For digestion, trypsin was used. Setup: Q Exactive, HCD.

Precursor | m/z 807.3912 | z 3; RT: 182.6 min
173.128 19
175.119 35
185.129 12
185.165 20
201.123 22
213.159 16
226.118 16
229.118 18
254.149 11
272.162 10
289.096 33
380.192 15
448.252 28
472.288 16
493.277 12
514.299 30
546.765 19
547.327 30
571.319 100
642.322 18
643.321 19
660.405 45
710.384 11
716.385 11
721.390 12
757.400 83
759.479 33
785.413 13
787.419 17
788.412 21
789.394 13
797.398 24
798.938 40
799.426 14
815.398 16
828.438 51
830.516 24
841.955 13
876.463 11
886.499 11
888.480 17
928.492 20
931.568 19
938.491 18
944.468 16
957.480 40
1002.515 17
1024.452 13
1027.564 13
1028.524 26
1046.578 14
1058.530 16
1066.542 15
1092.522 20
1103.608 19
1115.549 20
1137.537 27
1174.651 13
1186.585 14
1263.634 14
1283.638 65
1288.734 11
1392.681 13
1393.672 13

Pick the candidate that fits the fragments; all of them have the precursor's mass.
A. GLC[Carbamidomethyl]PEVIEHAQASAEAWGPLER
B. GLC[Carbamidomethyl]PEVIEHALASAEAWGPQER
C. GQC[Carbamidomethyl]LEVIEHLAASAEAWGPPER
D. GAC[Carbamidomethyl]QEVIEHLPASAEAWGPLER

Final answer: D, GAC[Carbamidomethyl]QEVIEHLPASAEAWGPLER.

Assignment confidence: almost certain
Peak assignments:
175.119 → y1
185.165 → internal VI-CO
201.123 → internal EV-CO
213.159 → internal VI
229.118 → internal EV
289.096 → b3
380.192 → internal IEH
493.277 → internal IEHL
514.299 → y4
571.319 → y5
642.322 → y12++
757.400 → y6
828.438 → y7
957.480 → y8
1002.515 → y18++
1024.452 → b9
1028.524 → y9
1066.542 → y19++
1115.549 → y10
1137.537 → b10
1186.585 → y11
1283.638 → y12